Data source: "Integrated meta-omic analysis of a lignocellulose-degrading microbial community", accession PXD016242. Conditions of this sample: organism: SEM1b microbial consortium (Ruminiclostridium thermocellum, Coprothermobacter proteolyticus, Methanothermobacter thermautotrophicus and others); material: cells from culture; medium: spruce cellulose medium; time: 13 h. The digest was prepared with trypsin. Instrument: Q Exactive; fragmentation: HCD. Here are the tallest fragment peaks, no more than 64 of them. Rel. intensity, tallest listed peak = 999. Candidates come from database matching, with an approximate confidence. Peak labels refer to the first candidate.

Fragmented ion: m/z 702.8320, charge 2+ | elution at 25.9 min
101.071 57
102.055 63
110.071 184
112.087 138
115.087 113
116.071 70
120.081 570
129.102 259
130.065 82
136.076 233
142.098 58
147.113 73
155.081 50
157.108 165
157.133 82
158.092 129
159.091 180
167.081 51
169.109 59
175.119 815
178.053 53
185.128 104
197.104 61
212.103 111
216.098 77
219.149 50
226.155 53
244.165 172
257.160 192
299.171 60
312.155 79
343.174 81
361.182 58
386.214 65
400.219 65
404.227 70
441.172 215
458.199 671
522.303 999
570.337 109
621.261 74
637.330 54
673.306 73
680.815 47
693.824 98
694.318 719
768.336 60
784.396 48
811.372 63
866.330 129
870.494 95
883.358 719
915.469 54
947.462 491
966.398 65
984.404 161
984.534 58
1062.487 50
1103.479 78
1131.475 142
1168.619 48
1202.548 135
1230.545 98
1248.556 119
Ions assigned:
  175.119 y1 +R
  522.303 y4 +TFV
  637.330 y5 +D
  784.396 y6 +F
  947.462 y7 +Y
  1062.487 y8 +D
  1248.556 y10 +GE
  343.174 b3 +RGE
  458.199 b4 +D
  621.261 b5 +Y
  768.336 b6 +F
  883.358 b7 +D
  984.404 b8 +T
  1131.475 b9 +F
  1230.545 b10 +V
  157.108 y1-H2O
  158.092 y1-NH3
  257.160 y2-NH3
  404.227 y3-NH3
  197.104 b2-NH3
  441.172 b4-NH3
  866.330 b7-NH3
  966.398 b8-H2O
  1103.479 a9
  1202.548 a10
  693.824 p-H2O^2
  694.318 p-NH3^2
  102.055 E immonium
  112.087 R-NH3 immonium
  120.081 F immonium
  136.076 Y immonium
Best match: RGEDYFDTFVR [99%]
PTMs: none
Molecular formula: C63H89N17O20
Monoisotopic mass: 1403.6470 Da
Precursor mass error: +1.8 ppm
Matched intensity: 73%
From protein: Putative phosphate transport regulator (Cst_c11110, L7VMZ6)
Order taken from the database: G2-E3